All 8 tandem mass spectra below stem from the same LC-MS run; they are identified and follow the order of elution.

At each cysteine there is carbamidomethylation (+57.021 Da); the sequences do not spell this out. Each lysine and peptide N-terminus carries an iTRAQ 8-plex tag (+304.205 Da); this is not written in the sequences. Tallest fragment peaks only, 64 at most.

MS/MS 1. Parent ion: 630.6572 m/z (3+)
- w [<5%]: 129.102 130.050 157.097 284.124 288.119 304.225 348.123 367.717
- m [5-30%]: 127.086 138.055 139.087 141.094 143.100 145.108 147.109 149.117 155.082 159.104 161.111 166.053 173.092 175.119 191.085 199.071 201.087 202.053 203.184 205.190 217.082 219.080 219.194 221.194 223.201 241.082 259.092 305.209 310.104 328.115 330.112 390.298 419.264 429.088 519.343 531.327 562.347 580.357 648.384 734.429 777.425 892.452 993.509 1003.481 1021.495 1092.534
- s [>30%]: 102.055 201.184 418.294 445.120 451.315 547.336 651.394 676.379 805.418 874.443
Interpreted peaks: 451.315 y1+, 580.357 y2+, 651.394 y3+, 418.294 b1+, 547.336 b2+, 676.379 b3+, 805.418 b4+, 892.452 b5+, 1021.495 b6+, 1092.534 b7+, 562.347 y2-H2O+, 734.429 y4-CH4SO+, 874.443 b5-H2O+, 1003.481 b6-H2O+, 390.298 a1+, 519.343 a2+, 648.384 a3+, 777.425 a4+, 993.509 a6+, 173.092 EA-CO internal, 191.085 AM(+15.99)-CO internal, 199.071 ES-H2O internal, 201.087 EA internal, 217.082 ES internal, 219.080 AM(+15.99) internal, 241.082 EE-H2O internal, 259.092 EE internal, 288.119 SEA internal, 330.112 EAM(+15.99)-H2O internal, 348.123 EAM(+15.99) internal, 102.055 imm E, 305.209 tag ion
Call: IEEESEAM(+15.99)AEK
P(correct): 0.99
PTMs: oxidation on M8; Intensity explained: 59%; Backbone bonds with an ion: 10 of 10

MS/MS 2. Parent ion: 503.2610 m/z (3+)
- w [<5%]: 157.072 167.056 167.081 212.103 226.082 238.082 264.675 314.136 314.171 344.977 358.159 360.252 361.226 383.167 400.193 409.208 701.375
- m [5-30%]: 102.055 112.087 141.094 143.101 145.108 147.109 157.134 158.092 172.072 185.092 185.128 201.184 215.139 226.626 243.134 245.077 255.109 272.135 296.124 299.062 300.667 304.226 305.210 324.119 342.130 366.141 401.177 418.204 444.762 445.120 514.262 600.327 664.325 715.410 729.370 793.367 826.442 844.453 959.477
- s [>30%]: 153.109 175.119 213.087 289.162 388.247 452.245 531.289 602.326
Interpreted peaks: 175.119 y1+, 289.162 y2+, 418.204 y3+, 531.289 y4+, 602.326 y5+, 715.410 y6+, 844.453 y7+, 959.477 y8+, 452.245 b1+, 664.325 b3+, 793.367 b4+, 158.092 y1-NH3+, 272.135 y2-NH3+, 400.193 y3-H2O+, 401.177 y3-NH3+, 514.262 y4-NH3+, 826.442 y7-H2O+, 600.327 b3-CH4SO+, 729.370 b4-CH4SO+, 157.134 LA-CO internal, 185.092 PD-CO internal, 185.128 LA internal, 213.087 PD internal, 215.139 EL-CO internal, 243.134 EL internal, 245.077 DE internal, 314.171 ELA internal, 324.119 PDE-H2O internal, 342.130 PDE internal, 358.159 DEL internal, 102.055 imm E, 112.087 imm R-NH3, 305.210 tag ion
Call: M(+15.99)PDELALENR
P(correct): 0.99
PTMs: oxidation on M1; Intensity explained: 67%; Backbone bonds with an ion: 9 of 9

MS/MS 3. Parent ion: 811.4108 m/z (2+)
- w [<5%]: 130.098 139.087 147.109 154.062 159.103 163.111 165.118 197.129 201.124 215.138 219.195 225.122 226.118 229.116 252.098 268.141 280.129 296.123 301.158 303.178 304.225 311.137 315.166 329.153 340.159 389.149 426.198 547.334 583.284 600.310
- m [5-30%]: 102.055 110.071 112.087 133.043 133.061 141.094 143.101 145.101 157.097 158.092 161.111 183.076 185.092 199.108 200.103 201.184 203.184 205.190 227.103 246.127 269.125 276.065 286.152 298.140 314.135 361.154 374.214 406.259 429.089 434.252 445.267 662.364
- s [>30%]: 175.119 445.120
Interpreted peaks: 175.119 y1+, 303.178 y2+, 374.214 y3+, 600.310 y5+, 434.252 b1+, 547.334 b2+, 662.364 b3+, 158.092 y1-NH3+, 286.152 y2-NH3+, 583.284 y5-NH3+, 406.259 a1+, 280.129 PEA-H2O internal, 296.123 SPE-H2O internal, 298.140 PEA internal, 314.135 SPE internal, 361.154 CLS internal, 389.149 IDC internal, 426.198 PEAQ internal, 102.055 imm E, 112.087 imm R-NH3, 133.043 imm C(cam)
Call: EIDCLSPEAQR
P(correct): 0.99
PTMs: only the fixed ones; Intensity explained: 32%; Backbone bonds with an ion: 7 of 10

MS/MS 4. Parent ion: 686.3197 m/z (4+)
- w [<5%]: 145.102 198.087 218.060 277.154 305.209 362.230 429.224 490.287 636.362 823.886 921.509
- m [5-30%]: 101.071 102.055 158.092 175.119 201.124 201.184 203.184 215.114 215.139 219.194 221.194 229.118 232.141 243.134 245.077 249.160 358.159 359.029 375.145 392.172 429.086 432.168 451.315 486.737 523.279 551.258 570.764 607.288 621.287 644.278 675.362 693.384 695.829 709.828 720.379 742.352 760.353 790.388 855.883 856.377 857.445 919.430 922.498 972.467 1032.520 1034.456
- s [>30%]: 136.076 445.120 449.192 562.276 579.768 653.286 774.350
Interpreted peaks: 175.119 y1+, 232.141 y2+, 392.172 y3+, 449.192 y4+, 562.276 y5+, 675.362 y6+, 790.388 y7+, 919.430 y8+, 1032.520 y9+, 362.230 b1+, 490.287 b2+, 720.379 b4+, 857.445 b5+, 429.224 b5++, 972.467 b6+, 486.737 b6++, 551.258 b7++, 579.768 b8++, 653.286 b9++, 709.828 b10++, 774.350 b11++, 855.883 b12++, 1034.456 b15++, 158.092 y1-NH3+, 215.114 y2-NH3+, 375.145 y3-NH3+, 432.168 y4-NH3+, 570.764 b8-H2O++, 644.278 b9-H2O++, 201.124 DI-CO internal, 215.139 LE-CO internal, 218.060 GC internal, 229.118 DI internal, 243.134 LE internal, 245.077 DE internal, 249.160 YL-CO internal, 277.154 YL internal, 358.159 LED internal, 101.071 imm Q, 102.055 imm E, 136.076 imm Y, 305.209 tag ion, 856.377 b12++ isotope
Call: GQTEHDEGM(+15.99)LEYLEDIIGCGR
P(correct): 0.99
PTMs: oxidation on M9; Intensity explained: 77%; Backbone bonds with an ion: 19 of 20

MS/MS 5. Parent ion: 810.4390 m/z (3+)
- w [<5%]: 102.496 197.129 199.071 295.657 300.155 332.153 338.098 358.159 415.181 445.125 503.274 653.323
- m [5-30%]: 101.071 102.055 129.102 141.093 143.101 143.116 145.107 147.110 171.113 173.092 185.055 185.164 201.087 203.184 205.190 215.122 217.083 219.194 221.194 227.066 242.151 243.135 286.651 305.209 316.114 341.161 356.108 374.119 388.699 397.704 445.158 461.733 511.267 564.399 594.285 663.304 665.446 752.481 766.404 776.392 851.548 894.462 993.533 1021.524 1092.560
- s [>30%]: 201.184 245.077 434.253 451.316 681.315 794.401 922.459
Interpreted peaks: 451.316 y1+, 564.399 y2+, 665.446 y3+, 752.481 y4+, 851.548 y5+, 434.253 b1+, 594.285 b2+, 681.315 b3+, 794.401 b4+, 922.459 b5+, 1021.524 b6+, 1092.560 b7+, 663.304 b3-H2O+, 776.392 b4-H2O+, 653.323 a3+, 766.404 a4+, 894.462 a5+, 993.533 a6+, 143.116 VA-CO internal, 171.113 VA internal, 173.092 AE-CO internal, 201.087 AE internal, 217.083 ED-CO internal, 227.066 ED-H2O internal, 242.151 LQ internal, 243.135 EL internal, 245.077 ED internal, 300.155 VAE internal, 316.114 AED internal, 356.108 EDE-H2O internal, 358.159 DEL internal, 374.119 EDE internal, 415.181 VAED internal, 445.158 AEDE internal, 101.071 imm Q, 102.055 imm E, 305.209 tag ion
Call: ECSLQVAEDELVSTLK
P(correct): 0.99
PTMs: only the fixed ones; Intensity explained: 72%; Backbone bonds with an ion: 12 of 15

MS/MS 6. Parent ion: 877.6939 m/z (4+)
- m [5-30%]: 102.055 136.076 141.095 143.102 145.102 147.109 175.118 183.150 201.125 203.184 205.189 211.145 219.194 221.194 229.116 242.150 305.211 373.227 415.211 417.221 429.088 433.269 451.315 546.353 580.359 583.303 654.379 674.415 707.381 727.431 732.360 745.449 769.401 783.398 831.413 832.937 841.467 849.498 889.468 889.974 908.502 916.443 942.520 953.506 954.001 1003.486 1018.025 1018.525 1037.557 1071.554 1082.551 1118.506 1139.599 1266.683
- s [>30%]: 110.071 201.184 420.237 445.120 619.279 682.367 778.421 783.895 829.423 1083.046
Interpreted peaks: 175.118 y1+, 417.221 y3+, 619.279 y5+, 732.360 y6+, 829.423 y7+, 415.211 y7++, 916.443 y8+, 1003.486 y9+, 1118.506 y10+, 433.269 b1+, 546.353 b2+, 674.415 b3+, 745.449 b4+, 908.502 b5+, 1037.557 b6+, 783.398 b10++, 832.937 b11++, 889.468 b12++, 953.506 b13++, 1018.025 b14++, 1082.551 b15++, 727.431 b4-H2O+, 183.150 PL-CO internal, 201.125 LS internal, 211.145 PL internal, 229.116 EV internal, 242.150 LQ internal, 102.055 imm E, 110.071 imm H, 136.076 imm Y, 305.211 tag ion, 783.895 b10++ isotope, 889.974 b12++ isotope, 954.001 b13++ isotope, 1018.525 b14++ isotope, 1083.046 b15++ isotope
Call: QLQAYEVEYHVLQEELIDSSPLSDNQR
P(correct): 0.99
PTMs: only the fixed ones; Intensity explained: 56%; Backbone bonds with an ion: 20 of 26

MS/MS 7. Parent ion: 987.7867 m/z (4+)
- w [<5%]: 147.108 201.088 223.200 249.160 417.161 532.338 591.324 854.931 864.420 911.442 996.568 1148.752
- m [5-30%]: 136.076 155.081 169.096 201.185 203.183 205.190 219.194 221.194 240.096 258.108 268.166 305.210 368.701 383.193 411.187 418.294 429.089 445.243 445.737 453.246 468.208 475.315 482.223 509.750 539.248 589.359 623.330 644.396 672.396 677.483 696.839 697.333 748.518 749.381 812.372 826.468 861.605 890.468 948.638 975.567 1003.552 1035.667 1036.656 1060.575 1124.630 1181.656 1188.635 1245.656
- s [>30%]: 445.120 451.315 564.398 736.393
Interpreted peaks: 451.315 y1+, 564.398 y2+, 677.483 y3+, 748.518 y4+, 861.605 y5+, 948.638 y6+, 1035.667 y7+, 1148.752 y8+, 418.294 b1+, 475.315 b2+, 532.338 b3+, 589.359 b4+, 736.393 b5+, 890.468 b7+, 1003.552 b8+, 1060.575 b9+, 1188.635 b10+, 1245.656 b11+, 672.396 b5-CH4SO+, 826.468 b7-CH4SO+, 996.568 b9-CH4SO+, 1124.630 b10-CH4SO+, 1181.656 b11-CH4SO+, 975.567 a8+, 155.081 PG internal, 169.096 AP internal, 201.088 AE internal, 240.096 EQ-H2O internal, 258.108 EQ internal, 268.166 PGL internal, 383.193 PAVD internal, 411.187 PPTD internal, 417.161 DTAE internal, 453.246 PGLGQ internal, 482.223 PPTDA internal, 136.076 imm Y, 305.210 tag ion, 1036.656 y7+ isotope
Call: LGGGM(+15.99)PGLGQGPPTDAPAVDTAEQVYISSLALLK
P(correct): 0.99
PTMs: oxidation on M5; Intensity explained: 63%; Backbone bonds with an ion: 18 of 33

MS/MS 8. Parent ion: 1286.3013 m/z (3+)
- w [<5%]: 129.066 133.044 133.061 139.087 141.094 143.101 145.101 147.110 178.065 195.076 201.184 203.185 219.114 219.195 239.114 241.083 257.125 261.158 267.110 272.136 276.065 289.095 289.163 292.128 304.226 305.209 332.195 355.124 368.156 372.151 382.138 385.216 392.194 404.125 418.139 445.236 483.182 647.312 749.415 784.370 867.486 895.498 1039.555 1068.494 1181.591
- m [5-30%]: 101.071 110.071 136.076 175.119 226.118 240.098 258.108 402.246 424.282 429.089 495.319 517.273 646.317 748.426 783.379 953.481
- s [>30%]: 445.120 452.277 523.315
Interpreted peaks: 175.119 y1+, 289.163 y2+, 402.246 y3+, 517.273 y4+, 646.317 y5+, 783.379 y6+, 392.194 y6++, 953.481 y8+, 1068.494 y9+, 1181.591 y10+, 452.277 b1+, 523.315 b2+, 748.426 b4+, 895.498 b5+, 1039.555 b7+, 272.136 y2-NH3+, 385.216 y3-NH3+, 424.282 a1+, 495.319 a2+, 219.114 AF internal, 226.118 PQ internal, 239.114 HE-CO internal, 240.098 QE-H2O internal, 257.125 QQ internal, 258.108 QE internal, 261.158 FL internal, 267.110 HE internal, 276.065 DC internal, 289.095 CQ internal, 292.128 YQ internal, 332.195 LAF internal, 372.151 QQD internal, 382.138 HED internal, 404.125 QDC internal, 418.139 CQE internal, 101.071 imm Q, 110.071 imm H, 133.044 imm C(cam), 136.076 imm Y, 305.209 tag ion, 647.312 y5+ isotope, 784.370 y6+ isotope
Call: FAPQFSGYQQQDCQELLAFLLDGLHEDLNR
P(correct): 0.90
PTMs: only the fixed ones; Intensity explained: 62%; Backbone bonds with an ion: 14 of 29

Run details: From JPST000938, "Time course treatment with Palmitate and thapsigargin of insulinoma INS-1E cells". The biological source of the sample is Rattus rattus. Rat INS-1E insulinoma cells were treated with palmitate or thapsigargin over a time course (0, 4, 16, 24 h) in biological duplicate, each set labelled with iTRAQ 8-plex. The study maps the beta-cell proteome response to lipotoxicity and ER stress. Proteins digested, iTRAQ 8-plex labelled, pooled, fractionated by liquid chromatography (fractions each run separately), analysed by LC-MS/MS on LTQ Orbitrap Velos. Sample conditions: material: INS-1E insulinoma cells; strain: INS-1E. Digestion of the proteins employed trypsin. The mass spectrometer used was LTQ Orbitrap Velos, with HCD as the fragmentation method.